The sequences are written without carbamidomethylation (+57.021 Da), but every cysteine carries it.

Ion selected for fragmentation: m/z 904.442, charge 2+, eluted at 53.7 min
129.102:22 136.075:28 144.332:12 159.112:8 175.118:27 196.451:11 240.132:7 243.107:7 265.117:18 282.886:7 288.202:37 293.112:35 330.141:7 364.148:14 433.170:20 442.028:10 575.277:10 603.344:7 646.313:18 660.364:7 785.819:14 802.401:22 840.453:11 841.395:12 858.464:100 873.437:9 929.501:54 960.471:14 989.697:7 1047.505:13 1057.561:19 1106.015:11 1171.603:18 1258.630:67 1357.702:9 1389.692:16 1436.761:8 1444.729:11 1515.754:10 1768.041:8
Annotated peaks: 175.12 is y(1) | 288.20 is y(2) | 603.34 is y(5) | 660.36 is y(6) | 858.46 is y(8) | 929.50 is y(9) | 1057.56 is y(10) | 1171.60 is y(11) | 1258.63 is y(12) | 1357.70 is y(13) | 1444.73 is y(14) | 293.11 is b(2) | 364.15 is b(3) | 840.45 is y(8)-H2O | 433.17 is b(4)-H2O | 265.12 is a(2) | 243.11 is int NQ | 330.14 is int SNQ | 136.08 is Imm-Y
Sequences that fit:
- YEASVSNQAPTGSEVIR (confidence 0.99)
Molecular formula: C76H122N22O29 | Calculated monoisotopic mass: 1806.8748 Da | Intensity explained: 66% | Bond coverage: 12 of 16 | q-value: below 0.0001 | Protein's organism: Sparus aurata | Measured neutral mass: 1806.869 Da

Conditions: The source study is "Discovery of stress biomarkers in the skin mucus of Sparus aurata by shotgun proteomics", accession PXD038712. The sample originates from Sparus aurata. Conditions of this sample: material: skin mucus; treatment: hypoxia. Protein cleavage by trypsin. Spectra were acquired on Q Exactive.